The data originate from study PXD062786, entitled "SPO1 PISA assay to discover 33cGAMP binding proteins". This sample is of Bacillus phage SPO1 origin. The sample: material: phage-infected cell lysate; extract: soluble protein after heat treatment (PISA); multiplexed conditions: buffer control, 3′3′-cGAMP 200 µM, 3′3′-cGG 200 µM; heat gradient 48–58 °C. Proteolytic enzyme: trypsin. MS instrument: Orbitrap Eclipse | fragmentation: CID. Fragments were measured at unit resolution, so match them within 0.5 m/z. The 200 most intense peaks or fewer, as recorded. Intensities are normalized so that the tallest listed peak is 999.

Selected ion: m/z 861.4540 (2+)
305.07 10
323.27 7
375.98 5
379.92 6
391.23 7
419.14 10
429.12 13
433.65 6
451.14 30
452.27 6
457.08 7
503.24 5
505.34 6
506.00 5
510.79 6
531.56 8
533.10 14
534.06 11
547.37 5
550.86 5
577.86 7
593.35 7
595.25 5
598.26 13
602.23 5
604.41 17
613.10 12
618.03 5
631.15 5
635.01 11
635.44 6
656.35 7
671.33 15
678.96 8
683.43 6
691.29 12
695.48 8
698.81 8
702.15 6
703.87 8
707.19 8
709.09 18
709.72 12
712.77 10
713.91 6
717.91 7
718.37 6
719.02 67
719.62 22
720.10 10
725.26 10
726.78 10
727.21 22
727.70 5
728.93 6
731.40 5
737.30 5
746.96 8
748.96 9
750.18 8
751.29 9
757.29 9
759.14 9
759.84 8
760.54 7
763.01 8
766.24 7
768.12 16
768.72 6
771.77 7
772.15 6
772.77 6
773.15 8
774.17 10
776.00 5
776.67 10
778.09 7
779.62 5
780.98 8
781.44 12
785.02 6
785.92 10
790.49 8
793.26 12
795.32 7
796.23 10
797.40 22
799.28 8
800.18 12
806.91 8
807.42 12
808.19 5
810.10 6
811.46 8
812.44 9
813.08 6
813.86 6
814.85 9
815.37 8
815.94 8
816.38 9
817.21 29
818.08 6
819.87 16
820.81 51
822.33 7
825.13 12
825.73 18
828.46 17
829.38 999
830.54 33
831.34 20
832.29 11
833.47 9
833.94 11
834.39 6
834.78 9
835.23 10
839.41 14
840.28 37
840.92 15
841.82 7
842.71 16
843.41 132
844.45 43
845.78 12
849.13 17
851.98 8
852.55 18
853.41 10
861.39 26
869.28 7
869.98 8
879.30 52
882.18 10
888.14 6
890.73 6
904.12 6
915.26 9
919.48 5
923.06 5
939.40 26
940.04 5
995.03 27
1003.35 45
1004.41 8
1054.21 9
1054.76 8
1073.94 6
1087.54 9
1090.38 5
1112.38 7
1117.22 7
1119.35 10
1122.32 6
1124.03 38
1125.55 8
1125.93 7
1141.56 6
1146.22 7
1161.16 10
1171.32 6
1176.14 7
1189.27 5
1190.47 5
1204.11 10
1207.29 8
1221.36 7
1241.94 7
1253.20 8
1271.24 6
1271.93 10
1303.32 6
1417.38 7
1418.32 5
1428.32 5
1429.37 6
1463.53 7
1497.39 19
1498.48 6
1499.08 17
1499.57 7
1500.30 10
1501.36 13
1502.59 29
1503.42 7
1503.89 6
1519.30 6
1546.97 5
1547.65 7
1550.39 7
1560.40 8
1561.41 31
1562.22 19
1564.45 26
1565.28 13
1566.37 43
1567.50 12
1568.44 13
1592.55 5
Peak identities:
- y_1 +K[TMTpro], 451.14
- y_3 +EM[Oxidation], 727.21
- y_4 +I, 840.28
- y_5 +Y, 1003.35
- y_1 isotope, 452.27
- y_5 isotope, 1004.41
Leading candidate: [TMTpro]-NNADYIEM[Oxidation]K[TMTpro] (prob. 90%)
PTMs: a TMTpro tag on the N-terminus, oxidation on M8 and a TMTpro tag on K9; Formula: C62[13C]14H122N14[15N]4O24S; Cleavages seen: 4 of 8; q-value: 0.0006; Residues whose order the peaks leave open: N1-D4, E7-M8